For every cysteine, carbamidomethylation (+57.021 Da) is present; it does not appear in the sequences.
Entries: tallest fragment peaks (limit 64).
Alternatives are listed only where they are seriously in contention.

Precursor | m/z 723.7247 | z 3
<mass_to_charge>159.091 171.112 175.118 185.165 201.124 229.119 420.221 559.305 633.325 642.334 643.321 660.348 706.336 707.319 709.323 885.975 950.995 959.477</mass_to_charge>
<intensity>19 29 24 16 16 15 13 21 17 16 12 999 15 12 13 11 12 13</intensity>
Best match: AVVETVDNLLRPEALESWK, 60%
Precursor neutral mass: 2168.152 Da
Matched peaks: immonium W 159.091, b2 171.112, y3 420.221, y15^2+ 885.975, y8 959.477

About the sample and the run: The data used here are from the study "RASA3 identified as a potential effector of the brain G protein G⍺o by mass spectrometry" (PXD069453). Material from Mus musculus was analysed. The sample: material: whole brain lysate immunoprecipitate; treatment: anti-Gαo IP, GDP; dose: 100 µM nucleotide; extract: gel plug in-gel tryptic digest. The proteins underwent trypsin digestion. Data were collected with HCD fragmentation on Q Exactive Plus.